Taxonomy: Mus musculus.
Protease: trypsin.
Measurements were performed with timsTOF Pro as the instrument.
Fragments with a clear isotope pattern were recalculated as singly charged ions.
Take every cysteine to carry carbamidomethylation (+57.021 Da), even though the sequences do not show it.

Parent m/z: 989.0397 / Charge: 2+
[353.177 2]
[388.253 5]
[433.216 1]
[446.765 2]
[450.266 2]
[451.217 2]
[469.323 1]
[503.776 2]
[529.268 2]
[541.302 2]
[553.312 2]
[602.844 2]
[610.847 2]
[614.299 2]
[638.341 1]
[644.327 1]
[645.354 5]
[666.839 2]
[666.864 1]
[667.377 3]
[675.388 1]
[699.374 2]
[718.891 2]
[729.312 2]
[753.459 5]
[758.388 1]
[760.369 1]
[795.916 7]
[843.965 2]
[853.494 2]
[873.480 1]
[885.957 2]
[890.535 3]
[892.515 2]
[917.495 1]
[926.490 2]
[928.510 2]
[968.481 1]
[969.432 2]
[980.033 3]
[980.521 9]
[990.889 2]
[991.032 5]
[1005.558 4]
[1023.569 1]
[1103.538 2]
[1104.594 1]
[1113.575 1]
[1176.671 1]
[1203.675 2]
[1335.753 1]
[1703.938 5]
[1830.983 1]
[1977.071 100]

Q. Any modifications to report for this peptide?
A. The answer is no.

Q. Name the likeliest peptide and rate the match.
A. RVGIDLVHDVVEQELQK
Posterior probability: 99%

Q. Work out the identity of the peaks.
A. 388.253 y_3, 541.302 b_5, 645.354 y_5, 666.864 b_12++, 718.891 y_12++, 753.459 b_7, 873.480 y_7, 890.535 b_8, 980.033 parent-H2O++, 980.521 parent-NH3++, 1005.558 b_9, 1203.675 b_11, 1830.983 b_16, 1977.071 parent

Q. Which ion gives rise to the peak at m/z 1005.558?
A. The m/z 1005.558 peak is b_9, meaning the first 9 residues (RVGIDLVHD), charge 1+.

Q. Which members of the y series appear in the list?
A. y3, y5, y7 and y12.